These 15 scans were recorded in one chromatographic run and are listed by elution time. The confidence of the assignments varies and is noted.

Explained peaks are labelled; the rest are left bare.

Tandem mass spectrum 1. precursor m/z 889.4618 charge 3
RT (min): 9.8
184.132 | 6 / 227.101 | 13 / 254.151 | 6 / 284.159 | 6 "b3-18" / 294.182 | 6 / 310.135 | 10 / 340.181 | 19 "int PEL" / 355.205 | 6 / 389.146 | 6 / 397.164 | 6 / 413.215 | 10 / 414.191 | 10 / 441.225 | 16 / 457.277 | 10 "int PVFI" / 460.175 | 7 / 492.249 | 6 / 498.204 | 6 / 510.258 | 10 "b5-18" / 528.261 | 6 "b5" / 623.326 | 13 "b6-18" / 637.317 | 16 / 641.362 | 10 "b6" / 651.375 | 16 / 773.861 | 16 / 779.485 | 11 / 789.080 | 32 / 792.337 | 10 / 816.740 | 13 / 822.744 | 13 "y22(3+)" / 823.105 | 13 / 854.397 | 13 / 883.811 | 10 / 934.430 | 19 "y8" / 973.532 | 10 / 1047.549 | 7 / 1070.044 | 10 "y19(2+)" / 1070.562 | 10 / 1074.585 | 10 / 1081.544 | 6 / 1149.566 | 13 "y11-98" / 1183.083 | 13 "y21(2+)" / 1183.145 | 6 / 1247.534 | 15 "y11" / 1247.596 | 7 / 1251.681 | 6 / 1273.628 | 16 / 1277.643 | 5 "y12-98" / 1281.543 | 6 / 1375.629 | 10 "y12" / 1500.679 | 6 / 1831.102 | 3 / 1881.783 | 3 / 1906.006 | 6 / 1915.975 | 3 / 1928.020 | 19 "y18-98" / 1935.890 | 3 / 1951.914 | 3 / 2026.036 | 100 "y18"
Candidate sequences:
#1 ISTPELPPPVFIKPESPEPVST[Phospho]PK (prob. 0.40)
#2 ISTPELPPPVFIKPESPEPVS[Phospho]TPK (prob. 0.15)
#3 none of these (prob. 0.45)

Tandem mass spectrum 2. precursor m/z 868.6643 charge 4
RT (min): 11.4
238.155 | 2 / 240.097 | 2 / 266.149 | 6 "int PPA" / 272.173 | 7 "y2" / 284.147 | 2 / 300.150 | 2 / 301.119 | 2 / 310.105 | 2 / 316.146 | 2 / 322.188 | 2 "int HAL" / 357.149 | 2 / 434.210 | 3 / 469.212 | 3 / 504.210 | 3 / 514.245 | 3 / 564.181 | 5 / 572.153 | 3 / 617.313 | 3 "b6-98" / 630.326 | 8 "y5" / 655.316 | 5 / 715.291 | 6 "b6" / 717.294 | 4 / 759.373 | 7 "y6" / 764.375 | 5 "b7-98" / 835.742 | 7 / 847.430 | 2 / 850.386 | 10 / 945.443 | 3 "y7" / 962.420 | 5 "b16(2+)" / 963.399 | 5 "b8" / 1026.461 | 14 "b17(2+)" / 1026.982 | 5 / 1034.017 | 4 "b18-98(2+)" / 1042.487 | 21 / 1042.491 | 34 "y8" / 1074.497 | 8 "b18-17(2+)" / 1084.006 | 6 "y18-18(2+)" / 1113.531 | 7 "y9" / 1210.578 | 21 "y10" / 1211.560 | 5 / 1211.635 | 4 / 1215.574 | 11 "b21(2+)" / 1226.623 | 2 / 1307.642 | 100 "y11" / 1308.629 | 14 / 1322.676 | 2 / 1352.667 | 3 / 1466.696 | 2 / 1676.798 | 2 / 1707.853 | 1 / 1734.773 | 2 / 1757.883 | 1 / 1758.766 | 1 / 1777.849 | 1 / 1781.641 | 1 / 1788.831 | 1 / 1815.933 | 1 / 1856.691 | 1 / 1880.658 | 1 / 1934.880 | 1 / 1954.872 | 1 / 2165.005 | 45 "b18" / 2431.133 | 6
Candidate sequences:
#1 S[Phospho]PEHALFTKPVYDQTEQLPPAPWETQEPR (prob. 0.99)
Precursor mass error: +2.8 ppm | Intensity explained: 68%

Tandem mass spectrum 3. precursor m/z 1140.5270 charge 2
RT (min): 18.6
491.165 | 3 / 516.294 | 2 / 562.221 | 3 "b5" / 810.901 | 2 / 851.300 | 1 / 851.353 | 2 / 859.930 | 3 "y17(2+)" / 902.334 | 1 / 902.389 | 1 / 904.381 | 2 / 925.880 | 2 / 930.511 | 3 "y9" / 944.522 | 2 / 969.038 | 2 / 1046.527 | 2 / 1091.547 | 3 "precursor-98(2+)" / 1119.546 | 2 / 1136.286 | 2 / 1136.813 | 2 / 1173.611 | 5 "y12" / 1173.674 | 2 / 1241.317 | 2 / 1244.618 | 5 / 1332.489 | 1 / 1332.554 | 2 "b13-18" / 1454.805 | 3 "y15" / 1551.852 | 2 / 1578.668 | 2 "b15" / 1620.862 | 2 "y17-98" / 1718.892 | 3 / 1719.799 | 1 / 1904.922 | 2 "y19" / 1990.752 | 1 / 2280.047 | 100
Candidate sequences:
#1 M[Oxidation]EVDAPS[Phospho]PIAGSVDLADNIAAK (prob. 0.60)
#2 none of these (prob. 0.40)

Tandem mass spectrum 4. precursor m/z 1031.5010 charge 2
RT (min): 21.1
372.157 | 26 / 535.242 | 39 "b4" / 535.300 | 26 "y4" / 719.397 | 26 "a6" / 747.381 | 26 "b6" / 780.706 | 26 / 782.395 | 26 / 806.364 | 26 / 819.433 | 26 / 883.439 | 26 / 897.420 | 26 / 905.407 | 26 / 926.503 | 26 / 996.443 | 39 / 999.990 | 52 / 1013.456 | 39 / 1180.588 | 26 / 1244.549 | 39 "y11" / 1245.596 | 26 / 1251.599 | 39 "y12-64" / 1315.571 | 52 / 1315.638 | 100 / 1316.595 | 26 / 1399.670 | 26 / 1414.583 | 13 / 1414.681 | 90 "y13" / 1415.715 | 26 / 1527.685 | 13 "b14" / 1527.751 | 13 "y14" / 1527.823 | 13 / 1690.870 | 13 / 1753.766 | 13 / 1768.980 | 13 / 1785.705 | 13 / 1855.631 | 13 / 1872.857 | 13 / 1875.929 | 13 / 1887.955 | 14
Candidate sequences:
#1 YEELLVAGGGM[Oxidation]YVEVFNR (prob. 0.90)
Precursor mass error: -0.1 ppm | Intensity explained: 29%

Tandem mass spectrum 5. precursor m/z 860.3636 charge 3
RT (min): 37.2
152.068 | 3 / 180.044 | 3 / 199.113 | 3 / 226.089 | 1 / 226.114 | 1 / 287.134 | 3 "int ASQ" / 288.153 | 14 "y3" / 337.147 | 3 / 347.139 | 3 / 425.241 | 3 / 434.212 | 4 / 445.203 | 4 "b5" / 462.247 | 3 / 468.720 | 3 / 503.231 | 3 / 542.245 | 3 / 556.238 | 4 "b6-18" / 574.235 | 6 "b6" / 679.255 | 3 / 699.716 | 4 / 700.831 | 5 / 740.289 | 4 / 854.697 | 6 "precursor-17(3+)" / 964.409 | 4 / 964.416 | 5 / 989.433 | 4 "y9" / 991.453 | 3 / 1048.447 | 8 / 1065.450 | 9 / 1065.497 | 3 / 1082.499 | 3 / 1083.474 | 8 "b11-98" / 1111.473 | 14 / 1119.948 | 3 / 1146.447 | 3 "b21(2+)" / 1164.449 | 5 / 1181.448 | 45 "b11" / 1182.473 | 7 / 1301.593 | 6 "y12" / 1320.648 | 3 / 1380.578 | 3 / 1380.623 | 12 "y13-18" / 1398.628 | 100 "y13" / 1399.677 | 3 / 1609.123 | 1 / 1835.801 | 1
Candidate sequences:
#1 SASQAENS[Phospho]PTQPPSQSNTDHFPTA (prob. 0.90)
Precursor mass error: +3.1 ppm | Intensity explained: 64%

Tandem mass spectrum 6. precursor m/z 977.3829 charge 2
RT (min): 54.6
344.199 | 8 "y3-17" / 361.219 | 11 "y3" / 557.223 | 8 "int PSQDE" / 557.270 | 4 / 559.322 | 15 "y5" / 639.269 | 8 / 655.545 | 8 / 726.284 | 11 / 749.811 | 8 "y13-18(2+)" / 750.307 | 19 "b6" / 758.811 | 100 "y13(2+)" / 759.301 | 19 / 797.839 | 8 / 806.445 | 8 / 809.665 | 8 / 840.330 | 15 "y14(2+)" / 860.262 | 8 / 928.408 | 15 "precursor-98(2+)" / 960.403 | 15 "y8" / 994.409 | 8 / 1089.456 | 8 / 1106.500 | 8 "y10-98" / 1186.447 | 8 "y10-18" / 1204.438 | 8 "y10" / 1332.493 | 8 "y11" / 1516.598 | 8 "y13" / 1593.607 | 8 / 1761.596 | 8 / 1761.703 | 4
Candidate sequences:
#1 [Gln->pyro-Glu]-QYYPSQDESM[Oxidation]S[Phospho]PTSVR (prob. 0.80)
#2 [Gln->pyro-Glu]-QYYPSQDES[Phospho]M[Oxidation]SPTSVR (prob. 0.10)

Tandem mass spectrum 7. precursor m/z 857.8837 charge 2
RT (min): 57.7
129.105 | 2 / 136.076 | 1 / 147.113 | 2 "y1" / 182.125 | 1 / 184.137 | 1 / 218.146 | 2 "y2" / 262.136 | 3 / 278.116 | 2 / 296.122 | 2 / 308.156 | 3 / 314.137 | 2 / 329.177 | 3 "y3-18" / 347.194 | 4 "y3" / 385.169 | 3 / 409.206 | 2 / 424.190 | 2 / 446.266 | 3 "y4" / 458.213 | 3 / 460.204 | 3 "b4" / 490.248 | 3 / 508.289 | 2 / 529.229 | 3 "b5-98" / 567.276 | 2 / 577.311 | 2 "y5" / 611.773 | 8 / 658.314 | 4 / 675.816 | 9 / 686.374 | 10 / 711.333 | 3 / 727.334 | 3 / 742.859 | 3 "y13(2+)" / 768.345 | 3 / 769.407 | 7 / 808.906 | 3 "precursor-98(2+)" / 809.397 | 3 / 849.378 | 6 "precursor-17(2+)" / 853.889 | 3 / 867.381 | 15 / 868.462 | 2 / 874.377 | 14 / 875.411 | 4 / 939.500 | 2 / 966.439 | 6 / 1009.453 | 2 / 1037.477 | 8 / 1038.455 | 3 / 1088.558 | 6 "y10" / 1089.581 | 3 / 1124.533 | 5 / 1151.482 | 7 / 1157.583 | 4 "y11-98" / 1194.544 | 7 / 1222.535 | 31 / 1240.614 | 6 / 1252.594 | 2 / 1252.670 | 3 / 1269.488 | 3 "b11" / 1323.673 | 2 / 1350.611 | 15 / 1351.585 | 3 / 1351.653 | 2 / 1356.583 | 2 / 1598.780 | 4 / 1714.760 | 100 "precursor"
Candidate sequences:
#1 DDKTS[Phospho]PDSIVMVEAK (prob. 0.85)
#2 none of these (prob. 0.15)
Precursor mass error: -0.2 ppm | Intensity explained: 39%

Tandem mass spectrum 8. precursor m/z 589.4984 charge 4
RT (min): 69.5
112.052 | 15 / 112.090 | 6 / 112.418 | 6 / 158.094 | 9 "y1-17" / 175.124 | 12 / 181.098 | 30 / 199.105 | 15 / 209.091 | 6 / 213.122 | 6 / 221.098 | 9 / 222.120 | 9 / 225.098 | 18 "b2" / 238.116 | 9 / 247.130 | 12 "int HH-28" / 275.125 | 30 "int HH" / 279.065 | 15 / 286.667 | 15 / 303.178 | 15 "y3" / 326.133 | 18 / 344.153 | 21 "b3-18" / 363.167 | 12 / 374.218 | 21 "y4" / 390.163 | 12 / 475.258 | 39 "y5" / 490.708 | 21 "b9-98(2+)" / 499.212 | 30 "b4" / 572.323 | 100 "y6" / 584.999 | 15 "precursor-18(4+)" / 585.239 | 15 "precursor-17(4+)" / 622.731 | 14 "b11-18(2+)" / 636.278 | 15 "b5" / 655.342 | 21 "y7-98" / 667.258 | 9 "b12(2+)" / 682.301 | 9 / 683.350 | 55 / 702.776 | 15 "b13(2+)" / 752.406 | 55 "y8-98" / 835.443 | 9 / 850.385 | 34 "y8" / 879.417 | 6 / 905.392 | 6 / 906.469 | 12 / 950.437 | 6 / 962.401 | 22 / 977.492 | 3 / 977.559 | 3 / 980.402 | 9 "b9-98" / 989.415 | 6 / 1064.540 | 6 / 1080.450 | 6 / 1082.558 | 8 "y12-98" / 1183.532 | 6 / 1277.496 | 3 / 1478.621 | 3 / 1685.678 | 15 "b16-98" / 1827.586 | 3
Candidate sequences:
#1 HSHHHSSST[Phospho]PSAATPT[Phospho]PTAGAR (prob. 0.40)
#2 HSHHHSSS[Phospho]TPSAATPT[Phospho]PTAGAR (prob. 0.25)
#3 HSHHHSS[Phospho]STPSAATPT[Phospho]PTAGAR (prob. 0.15)
#4 HSHHHS[Phospho]SSTPSAATPT[Phospho]PTAGAR (prob. 0.15)

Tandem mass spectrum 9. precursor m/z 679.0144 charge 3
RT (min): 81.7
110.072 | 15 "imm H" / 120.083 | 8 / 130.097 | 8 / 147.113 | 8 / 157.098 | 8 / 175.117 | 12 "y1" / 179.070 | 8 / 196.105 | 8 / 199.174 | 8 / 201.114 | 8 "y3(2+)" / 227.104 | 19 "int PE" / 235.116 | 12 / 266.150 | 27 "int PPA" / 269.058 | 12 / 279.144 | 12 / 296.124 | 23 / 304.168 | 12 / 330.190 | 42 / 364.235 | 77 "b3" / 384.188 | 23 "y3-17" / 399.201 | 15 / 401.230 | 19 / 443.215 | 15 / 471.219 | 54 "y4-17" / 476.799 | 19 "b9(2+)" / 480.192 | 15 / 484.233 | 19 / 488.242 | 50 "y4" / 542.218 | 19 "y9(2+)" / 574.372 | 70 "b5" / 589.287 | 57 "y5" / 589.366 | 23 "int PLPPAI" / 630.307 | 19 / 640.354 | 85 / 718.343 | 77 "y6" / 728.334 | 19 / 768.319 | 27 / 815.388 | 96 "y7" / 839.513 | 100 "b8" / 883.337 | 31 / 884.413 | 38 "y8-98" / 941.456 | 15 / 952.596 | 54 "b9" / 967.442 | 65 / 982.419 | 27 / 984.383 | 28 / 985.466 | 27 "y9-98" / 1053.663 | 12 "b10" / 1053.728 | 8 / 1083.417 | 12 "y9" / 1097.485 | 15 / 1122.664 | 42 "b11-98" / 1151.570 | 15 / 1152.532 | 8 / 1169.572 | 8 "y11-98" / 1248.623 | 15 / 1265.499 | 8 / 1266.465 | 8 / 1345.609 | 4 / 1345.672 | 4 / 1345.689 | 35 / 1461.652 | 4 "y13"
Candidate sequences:
#1 LIHPLPPAITS[Phospho]PETSPER (prob. 0.98)
Precursor mass error: +1.3 ppm | Intensity explained: 58%

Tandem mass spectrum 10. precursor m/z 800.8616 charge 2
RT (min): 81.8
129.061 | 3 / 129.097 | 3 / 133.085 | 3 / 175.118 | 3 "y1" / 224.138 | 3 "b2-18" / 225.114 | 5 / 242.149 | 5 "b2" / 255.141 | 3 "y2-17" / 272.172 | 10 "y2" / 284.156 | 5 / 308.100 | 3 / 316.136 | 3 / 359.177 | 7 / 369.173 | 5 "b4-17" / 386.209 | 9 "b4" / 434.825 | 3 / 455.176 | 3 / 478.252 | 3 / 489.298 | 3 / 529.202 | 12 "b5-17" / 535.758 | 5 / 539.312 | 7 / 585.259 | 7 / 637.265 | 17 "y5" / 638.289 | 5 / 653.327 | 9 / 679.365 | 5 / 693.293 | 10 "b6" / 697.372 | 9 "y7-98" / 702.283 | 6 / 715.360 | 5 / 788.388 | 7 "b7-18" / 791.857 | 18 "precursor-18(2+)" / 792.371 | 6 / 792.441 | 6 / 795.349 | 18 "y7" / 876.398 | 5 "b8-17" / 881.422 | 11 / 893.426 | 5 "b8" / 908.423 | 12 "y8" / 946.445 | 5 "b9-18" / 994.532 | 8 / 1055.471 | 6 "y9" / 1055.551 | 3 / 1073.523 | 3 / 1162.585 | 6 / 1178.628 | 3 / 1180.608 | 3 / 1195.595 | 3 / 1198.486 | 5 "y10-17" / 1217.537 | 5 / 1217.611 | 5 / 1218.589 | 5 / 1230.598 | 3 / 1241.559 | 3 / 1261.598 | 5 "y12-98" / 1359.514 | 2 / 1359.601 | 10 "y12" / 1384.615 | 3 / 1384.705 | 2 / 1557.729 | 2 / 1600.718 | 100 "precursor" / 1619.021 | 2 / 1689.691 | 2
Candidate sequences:
#1 QLSGC[Carbamidomethyl]FLSAPTS[Phospho]PR (prob. 0.90)
#2 QLSGC[Carbamidomethyl]FLSAPT[Phospho]SPR (prob. 0.10)
Precursor mass error: -1.9 ppm | Intensity explained: 60%

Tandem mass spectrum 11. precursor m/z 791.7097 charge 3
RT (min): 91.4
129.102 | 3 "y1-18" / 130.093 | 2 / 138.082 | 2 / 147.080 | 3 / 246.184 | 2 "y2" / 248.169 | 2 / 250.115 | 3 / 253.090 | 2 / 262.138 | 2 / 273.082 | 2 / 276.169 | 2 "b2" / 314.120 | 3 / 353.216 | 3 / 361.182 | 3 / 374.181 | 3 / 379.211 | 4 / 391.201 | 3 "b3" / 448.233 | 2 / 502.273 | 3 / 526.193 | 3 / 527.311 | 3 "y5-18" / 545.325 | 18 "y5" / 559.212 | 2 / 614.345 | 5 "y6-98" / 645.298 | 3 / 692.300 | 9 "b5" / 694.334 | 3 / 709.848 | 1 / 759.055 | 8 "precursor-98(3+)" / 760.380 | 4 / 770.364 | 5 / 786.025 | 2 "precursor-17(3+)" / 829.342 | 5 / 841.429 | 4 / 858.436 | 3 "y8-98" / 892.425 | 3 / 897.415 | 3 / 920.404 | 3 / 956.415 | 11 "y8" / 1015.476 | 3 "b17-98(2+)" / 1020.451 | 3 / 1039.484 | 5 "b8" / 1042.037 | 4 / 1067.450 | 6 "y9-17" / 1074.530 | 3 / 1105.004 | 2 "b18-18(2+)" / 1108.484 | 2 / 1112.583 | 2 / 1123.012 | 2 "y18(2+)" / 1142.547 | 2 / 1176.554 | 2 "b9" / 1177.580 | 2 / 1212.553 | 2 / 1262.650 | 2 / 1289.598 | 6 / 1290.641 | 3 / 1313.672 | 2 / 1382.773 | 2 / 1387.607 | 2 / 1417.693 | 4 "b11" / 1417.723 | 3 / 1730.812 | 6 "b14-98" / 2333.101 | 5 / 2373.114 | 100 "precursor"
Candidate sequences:
#1 KFDWDHPLHLQPM[Oxidation]S[Phospho]PTTVK (prob. 0.99)
Precursor mass error: +2.0 ppm | Intensity explained: 63%

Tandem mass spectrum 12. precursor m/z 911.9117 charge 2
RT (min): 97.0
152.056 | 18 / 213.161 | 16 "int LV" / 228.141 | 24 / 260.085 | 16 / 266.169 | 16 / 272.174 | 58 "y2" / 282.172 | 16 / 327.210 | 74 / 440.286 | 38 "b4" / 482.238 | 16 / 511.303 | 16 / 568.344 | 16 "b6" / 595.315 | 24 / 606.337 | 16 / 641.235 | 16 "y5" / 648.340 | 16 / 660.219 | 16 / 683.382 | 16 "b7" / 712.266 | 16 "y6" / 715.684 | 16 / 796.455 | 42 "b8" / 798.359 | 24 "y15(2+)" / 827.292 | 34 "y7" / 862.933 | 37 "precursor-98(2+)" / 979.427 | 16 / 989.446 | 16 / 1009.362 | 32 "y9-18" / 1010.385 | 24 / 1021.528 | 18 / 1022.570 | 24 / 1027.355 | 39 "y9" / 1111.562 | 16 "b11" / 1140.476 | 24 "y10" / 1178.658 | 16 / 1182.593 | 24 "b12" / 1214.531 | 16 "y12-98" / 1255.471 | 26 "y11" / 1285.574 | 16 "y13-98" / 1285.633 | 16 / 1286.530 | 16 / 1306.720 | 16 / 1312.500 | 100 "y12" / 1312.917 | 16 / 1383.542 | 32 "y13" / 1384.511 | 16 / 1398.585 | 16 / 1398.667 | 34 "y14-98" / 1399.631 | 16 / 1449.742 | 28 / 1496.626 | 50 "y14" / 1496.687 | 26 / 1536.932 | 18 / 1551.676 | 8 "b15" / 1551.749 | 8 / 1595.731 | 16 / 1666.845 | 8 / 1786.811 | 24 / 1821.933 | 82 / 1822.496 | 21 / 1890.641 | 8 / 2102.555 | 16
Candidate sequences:
#1 NLVLAGDIEADASDS[Phospho]PR (prob. 0.95)
Precursor mass error: -3.1 ppm | Intensity explained: 49%

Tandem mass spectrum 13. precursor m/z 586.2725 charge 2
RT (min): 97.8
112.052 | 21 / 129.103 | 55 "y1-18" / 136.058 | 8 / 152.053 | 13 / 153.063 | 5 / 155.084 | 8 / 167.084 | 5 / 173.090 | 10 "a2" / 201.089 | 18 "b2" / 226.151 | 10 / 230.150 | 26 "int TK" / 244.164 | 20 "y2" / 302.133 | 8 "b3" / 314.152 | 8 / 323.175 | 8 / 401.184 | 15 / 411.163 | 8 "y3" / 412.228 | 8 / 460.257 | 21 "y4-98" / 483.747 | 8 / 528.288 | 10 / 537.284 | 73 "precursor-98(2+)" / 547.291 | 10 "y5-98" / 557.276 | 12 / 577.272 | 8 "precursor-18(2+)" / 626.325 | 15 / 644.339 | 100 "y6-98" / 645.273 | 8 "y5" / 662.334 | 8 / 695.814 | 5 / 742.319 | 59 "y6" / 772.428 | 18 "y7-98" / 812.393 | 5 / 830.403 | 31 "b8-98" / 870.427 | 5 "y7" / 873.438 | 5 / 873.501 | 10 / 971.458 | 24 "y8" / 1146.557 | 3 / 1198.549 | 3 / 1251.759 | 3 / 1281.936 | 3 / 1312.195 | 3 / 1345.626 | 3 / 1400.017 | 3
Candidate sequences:
#1 AETKPSFS[Phospho]PK (prob. 0.99)
Precursor mass error: -1.5 ppm | Intensity explained: 71%

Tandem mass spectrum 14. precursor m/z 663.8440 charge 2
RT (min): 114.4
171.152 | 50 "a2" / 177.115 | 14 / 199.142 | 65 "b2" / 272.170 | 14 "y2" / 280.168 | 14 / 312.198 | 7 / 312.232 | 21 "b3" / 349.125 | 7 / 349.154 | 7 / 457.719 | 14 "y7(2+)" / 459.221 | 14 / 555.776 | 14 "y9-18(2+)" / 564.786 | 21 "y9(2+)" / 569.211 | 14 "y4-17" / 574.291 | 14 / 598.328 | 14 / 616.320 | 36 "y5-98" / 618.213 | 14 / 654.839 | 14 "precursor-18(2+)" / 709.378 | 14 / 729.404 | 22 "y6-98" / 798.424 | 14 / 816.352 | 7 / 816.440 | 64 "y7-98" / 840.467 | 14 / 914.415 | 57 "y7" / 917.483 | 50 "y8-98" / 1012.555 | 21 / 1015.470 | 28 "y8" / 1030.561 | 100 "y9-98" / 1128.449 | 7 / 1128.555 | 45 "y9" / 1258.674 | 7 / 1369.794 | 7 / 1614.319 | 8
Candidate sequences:
#1 VVLTSLQS[Phospho]FPR (prob. 0.99)
Precursor mass error: -0.8 ppm | Intensity explained: 75%

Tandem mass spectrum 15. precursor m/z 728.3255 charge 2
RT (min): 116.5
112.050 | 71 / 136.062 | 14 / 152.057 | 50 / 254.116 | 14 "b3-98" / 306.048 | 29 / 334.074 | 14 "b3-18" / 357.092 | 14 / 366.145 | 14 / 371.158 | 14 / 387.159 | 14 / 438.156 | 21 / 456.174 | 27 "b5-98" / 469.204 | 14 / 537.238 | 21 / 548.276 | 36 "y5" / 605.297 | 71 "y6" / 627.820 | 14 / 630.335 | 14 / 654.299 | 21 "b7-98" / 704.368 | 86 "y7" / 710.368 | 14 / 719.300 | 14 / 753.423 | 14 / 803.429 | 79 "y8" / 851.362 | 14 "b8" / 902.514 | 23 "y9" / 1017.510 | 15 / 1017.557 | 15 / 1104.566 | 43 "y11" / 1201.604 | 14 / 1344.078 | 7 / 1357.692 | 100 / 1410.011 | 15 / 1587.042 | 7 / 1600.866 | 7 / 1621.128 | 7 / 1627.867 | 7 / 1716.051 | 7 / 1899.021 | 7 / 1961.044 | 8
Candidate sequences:
#1 S[Phospho]PSSDVVVGQSTGR (prob. 0.85)
#2 none of these (prob. 0.15)
Precursor mass error: -2.6 ppm | Intensity explained: 43%

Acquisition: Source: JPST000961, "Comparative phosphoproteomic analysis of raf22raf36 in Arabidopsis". Biological source: Arabidopsis thaliana. Phosphopeptide-enriched protein digests from Arabidopsis plants analysed by LC-MS/MS on a TripleTOF 5600. Protease for the digest: trypsin. Mass spectrometer used: TripleTOF 5600.